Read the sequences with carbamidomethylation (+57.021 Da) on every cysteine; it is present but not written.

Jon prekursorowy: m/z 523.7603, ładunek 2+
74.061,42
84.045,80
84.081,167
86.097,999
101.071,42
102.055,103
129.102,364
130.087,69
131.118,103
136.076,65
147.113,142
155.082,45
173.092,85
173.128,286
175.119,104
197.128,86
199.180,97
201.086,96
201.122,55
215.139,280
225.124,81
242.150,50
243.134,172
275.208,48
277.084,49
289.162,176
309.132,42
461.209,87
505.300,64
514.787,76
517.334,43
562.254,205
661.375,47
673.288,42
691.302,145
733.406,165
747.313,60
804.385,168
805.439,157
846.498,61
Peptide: ELLETGDNR (99%)
PTMs: none; Formula: C42H71N13O18; Calculated monoisotopic mass: 1045.5040 Da; Precursor mass error: +2.0 ppm; Matched intensity: 51%; Bond coverage: 6 of 8; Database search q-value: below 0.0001
Identified fragments: 74.061 = immonium T; 84.045 = immonium E-H2O; 86.097 = immonium L/I; 102.055 = a1; 175.119 = y1; 215.139 = a2; 225.124 = b2-H2O; 243.134 = b2; 289.162 = y2; 461.209 = y4; 562.254 = y5; 673.288 = y6-H2O; 691.302 = y6; 804.385 = y7

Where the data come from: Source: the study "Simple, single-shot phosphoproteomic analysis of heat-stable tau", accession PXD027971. Species in the dataset: Macaca mulatta and Rattus norvegicus. Conditions of this sample: material: dorsolateral prefrontal cortex; time: 25.3 years of age; age group: aged; extract: heat-stable fraction, total lysate (unenriched). Enzyme: trypsin. MS instrument: Q Exactive.